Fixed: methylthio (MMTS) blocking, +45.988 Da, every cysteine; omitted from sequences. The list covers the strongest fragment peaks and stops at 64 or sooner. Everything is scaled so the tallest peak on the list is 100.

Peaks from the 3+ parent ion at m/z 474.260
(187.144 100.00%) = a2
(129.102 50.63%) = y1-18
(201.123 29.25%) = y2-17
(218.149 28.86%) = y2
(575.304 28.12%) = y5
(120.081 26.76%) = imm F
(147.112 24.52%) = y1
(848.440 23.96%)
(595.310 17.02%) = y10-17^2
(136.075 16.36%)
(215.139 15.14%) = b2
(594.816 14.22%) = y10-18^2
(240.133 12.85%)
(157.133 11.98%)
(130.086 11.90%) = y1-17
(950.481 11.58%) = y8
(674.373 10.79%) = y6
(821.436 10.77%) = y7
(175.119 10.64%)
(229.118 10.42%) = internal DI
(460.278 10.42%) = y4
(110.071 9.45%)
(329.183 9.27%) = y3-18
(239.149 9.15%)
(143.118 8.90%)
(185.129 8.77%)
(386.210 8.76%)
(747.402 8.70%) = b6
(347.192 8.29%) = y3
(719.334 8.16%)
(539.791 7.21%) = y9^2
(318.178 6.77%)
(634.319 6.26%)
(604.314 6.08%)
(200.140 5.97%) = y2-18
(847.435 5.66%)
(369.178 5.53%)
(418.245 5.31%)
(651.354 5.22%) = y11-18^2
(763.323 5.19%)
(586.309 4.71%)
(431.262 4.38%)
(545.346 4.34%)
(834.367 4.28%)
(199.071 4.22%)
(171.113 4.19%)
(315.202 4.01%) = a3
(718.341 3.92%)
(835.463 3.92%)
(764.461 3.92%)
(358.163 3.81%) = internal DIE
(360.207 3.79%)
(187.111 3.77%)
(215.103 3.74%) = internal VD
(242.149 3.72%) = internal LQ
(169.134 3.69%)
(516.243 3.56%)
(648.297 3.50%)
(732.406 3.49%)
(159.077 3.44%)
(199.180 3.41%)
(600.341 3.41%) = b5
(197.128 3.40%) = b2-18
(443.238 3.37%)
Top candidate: TLQKEFVDIEAK
Estimated confidence: confident, 99%
Alternative assignments: nothing close
Modified residues: none; Precursor neutral mass: 1419.758 Da

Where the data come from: The protease here was trypsin. Precursors were fragmented using HCD; instrument: Orbitrap Exploris 480.